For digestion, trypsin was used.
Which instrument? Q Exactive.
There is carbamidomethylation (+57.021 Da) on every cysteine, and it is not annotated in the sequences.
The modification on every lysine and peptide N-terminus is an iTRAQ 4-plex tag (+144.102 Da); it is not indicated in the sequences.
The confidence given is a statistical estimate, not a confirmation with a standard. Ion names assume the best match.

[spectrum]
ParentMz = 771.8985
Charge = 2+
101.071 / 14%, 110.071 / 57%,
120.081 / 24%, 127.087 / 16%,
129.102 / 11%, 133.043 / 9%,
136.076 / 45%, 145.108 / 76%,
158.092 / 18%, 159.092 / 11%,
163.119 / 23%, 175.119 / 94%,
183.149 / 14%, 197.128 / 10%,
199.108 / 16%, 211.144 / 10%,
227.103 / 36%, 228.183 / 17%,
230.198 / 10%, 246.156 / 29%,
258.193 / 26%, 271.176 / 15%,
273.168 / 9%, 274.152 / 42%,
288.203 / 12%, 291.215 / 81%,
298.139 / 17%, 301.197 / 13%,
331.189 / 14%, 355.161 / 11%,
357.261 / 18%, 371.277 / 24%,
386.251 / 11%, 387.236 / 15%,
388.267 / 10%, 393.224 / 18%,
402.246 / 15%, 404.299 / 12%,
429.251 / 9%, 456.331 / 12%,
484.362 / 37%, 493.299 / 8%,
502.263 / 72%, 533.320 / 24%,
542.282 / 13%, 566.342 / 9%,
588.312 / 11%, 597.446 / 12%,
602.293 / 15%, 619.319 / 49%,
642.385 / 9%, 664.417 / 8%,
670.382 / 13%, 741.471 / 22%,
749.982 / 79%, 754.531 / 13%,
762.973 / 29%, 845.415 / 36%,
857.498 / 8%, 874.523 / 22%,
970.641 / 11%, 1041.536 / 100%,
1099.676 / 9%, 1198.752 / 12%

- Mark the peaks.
  - 1041.536: y9
- 175.119: y1
- 145.108: intact tag
- 502.263: b3
- 619.319: y5
- 274.152: b1
- 845.415: y7
- 246.156: a1
- 120.081: immonium F
- 393.224: y3
- 158.092: y1-NH3
- 298.139: internal PEA
- 602.293: y5-NH3
- 387.236: b2

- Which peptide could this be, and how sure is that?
  * ELDPVPEPEAFR 99%

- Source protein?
  Transport and Golgi organization protein 1 homolog (Mia3, Q8BI84), residues 175 to 186.

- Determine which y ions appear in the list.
  y1, y3, y5, y7 and y9.